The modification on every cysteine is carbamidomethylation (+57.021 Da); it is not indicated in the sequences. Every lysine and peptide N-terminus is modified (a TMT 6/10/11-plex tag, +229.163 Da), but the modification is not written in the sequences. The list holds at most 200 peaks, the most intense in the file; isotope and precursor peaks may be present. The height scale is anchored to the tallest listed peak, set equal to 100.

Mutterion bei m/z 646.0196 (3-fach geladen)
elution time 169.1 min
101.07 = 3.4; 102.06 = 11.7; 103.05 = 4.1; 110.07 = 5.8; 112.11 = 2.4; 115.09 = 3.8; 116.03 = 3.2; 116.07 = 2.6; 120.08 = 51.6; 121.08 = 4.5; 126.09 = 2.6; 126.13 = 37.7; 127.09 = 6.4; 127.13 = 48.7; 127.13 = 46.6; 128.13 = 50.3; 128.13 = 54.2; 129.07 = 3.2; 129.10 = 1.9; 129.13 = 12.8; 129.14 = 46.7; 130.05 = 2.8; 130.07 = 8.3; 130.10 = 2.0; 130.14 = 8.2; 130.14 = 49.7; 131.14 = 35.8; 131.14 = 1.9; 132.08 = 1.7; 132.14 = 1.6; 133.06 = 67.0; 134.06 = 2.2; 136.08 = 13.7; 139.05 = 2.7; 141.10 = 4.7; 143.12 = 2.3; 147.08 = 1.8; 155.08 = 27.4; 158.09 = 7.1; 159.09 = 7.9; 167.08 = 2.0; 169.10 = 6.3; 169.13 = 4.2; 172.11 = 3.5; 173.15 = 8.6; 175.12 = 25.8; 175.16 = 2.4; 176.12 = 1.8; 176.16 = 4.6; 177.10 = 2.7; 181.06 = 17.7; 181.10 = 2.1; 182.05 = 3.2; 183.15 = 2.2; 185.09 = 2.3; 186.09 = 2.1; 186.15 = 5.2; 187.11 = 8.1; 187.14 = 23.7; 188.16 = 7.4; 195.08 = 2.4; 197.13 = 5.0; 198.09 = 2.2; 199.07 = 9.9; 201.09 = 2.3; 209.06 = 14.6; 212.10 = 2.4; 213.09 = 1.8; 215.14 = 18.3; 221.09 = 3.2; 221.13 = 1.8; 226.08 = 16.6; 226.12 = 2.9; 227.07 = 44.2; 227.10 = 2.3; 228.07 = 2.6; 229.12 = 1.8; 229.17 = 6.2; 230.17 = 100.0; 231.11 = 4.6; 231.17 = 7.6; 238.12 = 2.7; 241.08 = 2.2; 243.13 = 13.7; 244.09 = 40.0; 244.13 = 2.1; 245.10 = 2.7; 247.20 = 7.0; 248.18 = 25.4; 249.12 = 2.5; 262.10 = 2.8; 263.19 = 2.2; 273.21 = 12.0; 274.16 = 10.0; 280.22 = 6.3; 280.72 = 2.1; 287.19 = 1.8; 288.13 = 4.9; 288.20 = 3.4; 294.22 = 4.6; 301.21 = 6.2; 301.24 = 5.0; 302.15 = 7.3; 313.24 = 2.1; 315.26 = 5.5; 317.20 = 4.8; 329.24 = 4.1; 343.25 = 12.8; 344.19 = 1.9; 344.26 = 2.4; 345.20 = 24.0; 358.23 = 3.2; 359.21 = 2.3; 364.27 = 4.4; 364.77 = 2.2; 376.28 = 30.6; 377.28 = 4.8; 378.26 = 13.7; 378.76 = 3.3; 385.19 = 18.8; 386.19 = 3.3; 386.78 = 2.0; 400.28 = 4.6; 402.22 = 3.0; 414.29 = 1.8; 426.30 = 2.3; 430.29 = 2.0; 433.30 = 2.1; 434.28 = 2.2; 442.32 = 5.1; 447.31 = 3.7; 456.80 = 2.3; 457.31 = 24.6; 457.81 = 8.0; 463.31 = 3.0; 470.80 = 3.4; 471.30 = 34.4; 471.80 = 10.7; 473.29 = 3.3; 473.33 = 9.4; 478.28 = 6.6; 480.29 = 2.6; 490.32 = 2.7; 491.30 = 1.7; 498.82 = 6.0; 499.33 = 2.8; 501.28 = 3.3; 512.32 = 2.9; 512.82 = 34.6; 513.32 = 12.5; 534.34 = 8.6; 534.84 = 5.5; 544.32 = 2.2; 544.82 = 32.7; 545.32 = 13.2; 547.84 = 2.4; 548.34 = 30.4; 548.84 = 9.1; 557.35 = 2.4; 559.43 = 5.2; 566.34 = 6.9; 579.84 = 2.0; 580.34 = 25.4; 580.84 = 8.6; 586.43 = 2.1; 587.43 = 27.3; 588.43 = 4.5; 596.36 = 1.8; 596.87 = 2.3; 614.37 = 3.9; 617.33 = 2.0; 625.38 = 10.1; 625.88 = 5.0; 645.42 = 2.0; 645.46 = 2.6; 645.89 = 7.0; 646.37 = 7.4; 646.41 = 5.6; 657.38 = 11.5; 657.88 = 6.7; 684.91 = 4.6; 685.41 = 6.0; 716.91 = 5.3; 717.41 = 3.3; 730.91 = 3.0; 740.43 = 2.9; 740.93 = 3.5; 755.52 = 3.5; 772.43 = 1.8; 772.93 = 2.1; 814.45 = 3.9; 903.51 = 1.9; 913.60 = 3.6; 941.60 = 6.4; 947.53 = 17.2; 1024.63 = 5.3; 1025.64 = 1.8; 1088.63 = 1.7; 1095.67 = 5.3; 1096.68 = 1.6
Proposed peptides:
* KPAWM(ox)APGFTLEN, probability 0.99
Modified residues: oxidation on M5; Formula: C84[13C]8H140N18[15N]2O23S; Monoisotopic mass: 1935.0330 Da; Matched intensity: 50%; Bond coverage: 9 of 12; Neutral mass: 1935.037 Da
Fragment assignments: 102.06 -> immonium E, 116.03 -> y_1-NH3, 120.08 -> immonium F, 121.08 -> immonium F M+1, 126.13 -> tag reporter, 127.13 -> tag reporter, 127.13 -> tag reporter, 128.13 -> tag reporter, 128.13 -> tag reporter, 129.13 -> tag reporter, 129.14 -> tag reporter, 130.14 -> tag reporter, 130.14 -> tag reporter, 131.14 -> tag reporter, 131.14 -> tag reporter, 132.14 -> tag reporter M+1, 133.06 -> y_1, 134.06 -> y_1 M+1, 159.09 -> immonium W, 226.12 -> APG internal, 230.17 -> tag ion, 231.17 -> tag ion M+1, 244.09 -> y_2-H2O, 245.10 -> y_2-H2O M+1, 262.10 -> y_2, 294.22 -> b_1 2+, 302.15 -> PGF internal, 378.26 -> b_3 2+, 378.76 -> b_3 2+ M+1, 471.30 -> b_4 2+, 471.80 -> b_4 2+ M+1, 544.82 -> b_5 2+, 545.32 -> b_5 2+ M+1, 559.43 -> a_1, 580.34 -> b_6 2+, 580.84 -> b_6 2+ M+1, 587.43 -> b_1, 588.43 -> b_1 M+1, 657.38 -> b_8 2+, 657.88 -> b_8 2+ M+1, 730.91 -> b_9 2+, 755.52 -> b_3, 772.43 -> b_10-H2O 2+, 772.93 -> b_10-H2O 2+ M+1, 913.60 -> a_4, 941.60 -> b_4, 1024.63 -> b_5-CH4SO, 1025.64 -> b_5-CH4SO M+1, 1088.63 -> b_5, 1095.67 -> b_6-CH4SO, 1096.68 -> b_6-CH4SO M+1

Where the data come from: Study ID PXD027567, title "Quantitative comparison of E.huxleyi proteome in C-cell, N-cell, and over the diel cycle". Species sampled: Emiliania huxleyi. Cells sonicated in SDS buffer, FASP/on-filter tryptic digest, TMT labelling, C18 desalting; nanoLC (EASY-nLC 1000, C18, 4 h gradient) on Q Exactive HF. The digesting enzyme was trypsin. How were the spectra acquired? On Q Exactive HF, using HCD.